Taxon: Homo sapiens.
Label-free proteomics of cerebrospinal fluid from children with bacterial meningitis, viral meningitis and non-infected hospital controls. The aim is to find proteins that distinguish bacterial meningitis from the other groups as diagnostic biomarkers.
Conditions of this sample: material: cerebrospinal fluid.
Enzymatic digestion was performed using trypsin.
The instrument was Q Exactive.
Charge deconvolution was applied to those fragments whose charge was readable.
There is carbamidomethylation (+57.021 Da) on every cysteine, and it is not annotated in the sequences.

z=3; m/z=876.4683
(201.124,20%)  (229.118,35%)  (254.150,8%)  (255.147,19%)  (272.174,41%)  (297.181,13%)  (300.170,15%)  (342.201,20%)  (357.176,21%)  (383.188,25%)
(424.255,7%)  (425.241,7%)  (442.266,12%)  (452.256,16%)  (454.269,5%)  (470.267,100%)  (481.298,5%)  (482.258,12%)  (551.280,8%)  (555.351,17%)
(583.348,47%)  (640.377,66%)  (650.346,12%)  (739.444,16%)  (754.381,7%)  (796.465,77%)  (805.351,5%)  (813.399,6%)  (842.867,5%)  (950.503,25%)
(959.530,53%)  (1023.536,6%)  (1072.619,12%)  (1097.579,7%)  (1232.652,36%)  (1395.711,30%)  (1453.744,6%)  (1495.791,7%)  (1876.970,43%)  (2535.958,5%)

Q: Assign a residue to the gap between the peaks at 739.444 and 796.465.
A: The gap is 57.021, which matches glycine (G), residue mass 57.021.

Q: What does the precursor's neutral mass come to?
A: It comes to 2626.383 Da, via (m/z − 1.00728) × 3.

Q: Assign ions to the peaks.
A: {"y2": 272.174, "y6": 640.377, "y7": 739.444, "y8": 796.465, "y9": 959.530, "y10": 1072.619, "y11": 1232.652, "y12": 1395.711, "y17": 1876.970, "b2": 229.118, "b3": 342.201, "b5": 470.267, "b6": 583.348, "y2-17": 255.147, "b5-18": 452.256, "a2": 201.124, "a5": 442.266, "a6": 555.351, "PGV internal": 254.150, "PGVEV internal": 482.258, "PAPGVE internal": 551.280}

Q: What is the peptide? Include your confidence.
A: DLLAGLPAPGVEVYCLYGVGLPTPR
Certainty: confident, 98%

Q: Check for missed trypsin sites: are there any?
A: No.